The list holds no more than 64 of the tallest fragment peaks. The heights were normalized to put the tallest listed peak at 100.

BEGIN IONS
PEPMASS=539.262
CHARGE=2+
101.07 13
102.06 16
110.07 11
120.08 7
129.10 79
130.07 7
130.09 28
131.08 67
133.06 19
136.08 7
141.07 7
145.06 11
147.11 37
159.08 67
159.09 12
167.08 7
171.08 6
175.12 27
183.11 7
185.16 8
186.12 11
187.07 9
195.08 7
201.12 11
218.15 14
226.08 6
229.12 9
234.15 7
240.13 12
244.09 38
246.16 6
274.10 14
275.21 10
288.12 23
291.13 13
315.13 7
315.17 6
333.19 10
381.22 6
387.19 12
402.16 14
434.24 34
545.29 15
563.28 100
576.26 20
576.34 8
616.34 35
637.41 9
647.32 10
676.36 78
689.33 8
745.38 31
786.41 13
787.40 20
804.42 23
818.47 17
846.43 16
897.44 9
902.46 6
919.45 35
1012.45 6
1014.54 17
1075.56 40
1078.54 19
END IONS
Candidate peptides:
1. SADQIETSAR, secure, 99%
Modifications: none | Protein: Dynein heavy chain, putative (Tb11.02.0760, Q386I6) | Residues: 4554-4563 | Species: Trypanosoma brucei | Neutral mass: 1076.509 Da | Order not shown by the fragments: S1-A2
Matched peaks: 563.28 [y5]; 676.36 [y6]; 159.08 [b2]; 131.08 [a2]; 244.09 [internal DQ]; 919.45 [y8]; 434.24 [y4]; 175.12 [y1]; 804.42 [y7]; 787.40 [y7-NH3]; 102.06 [Imm-E]; 274.10 [b3]; 402.16 [b4]; 101.07 [Imm-Q]; 786.41 [y7-H2O]; 333.19 [y3]; 187.07 [internal AD]; 315.13 [internal ADQ]; 141.07 [b2-H2O]; 246.16 [y2]

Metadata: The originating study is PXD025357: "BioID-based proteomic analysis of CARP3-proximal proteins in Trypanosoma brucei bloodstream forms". This one is from Trypanosoma brucei. Conditions of this sample: material: cells; time: bloodstream form. The peptides come from proteins digested with trypsin. MS instrument: Q Exactive. Processing: isotope clusters collapsed and converted to charge 1; other peaks left as measured.